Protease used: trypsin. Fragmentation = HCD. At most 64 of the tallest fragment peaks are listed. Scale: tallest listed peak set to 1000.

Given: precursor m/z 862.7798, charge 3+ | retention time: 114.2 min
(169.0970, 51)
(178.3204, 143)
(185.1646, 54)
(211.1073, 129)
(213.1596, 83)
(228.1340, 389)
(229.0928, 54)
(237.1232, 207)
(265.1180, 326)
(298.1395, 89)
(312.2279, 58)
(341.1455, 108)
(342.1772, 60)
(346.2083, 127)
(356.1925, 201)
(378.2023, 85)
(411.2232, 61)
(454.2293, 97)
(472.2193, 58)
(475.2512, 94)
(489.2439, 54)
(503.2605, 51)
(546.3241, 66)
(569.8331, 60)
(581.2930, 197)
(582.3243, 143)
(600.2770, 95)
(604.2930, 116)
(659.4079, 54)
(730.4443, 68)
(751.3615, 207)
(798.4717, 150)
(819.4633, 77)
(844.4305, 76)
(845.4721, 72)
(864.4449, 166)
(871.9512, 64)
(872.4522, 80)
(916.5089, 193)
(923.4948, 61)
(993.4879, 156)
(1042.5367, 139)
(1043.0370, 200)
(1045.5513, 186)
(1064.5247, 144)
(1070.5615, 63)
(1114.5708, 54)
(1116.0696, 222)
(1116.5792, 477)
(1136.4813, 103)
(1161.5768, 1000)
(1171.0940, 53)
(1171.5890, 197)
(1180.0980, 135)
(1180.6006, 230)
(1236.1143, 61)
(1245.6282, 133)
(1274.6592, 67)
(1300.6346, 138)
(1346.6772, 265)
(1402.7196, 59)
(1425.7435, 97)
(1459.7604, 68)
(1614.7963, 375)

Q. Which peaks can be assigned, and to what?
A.
346.2083	y3 +QAK
475.2512	y4 +E
604.2930	y5 +E
751.3615	y6 +F
864.4449	y7 +L
993.4879	y8 +E
1064.5247	y9 +A
1161.5768	y10 +P
581.2930	y10(2+)
1274.6592	y11 +L
1402.7196	y12 +Q
1614.7963	y14 +PD
871.9512	y15(2+) +K
1042.5367	y19(2+)
1116.0696	y20(2+) +F
1180.0980	y21(2+) +Q
228.1340	b2 +VQ
356.1925	b3 +Q
503.2605	b4 +F
844.4305	b8
1425.7435	b13
1171.0940	y21-H2O(2+)
1171.5890	y21-NH3(2+)
211.1073	b2-NH3
600.2770	b6-NH3
169.0970	internal PA
229.0928	internal GGN
298.1395	internal PAE
341.1455	internal PDQ
342.1772	internal GGNI
411.2232	internal LPAE
454.2293	internal PDQL
872.4522	y15(2+) M+1
1043.0370	y19(2+) M+1
1116.5792	y20(2+) M+1
1180.6006	y21(2+) M+1

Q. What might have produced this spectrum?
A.
#1 VQQFGGNIKPDQLPAELFEEQAK (99%)

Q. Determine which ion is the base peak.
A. m/z 1161.5768 = y10; the last 10 residues (PAELFEEQAK), charge 1+.

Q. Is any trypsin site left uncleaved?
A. No, none.

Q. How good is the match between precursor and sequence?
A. Against the calculated m/z of 862.7781, the error is +1.9 ppm.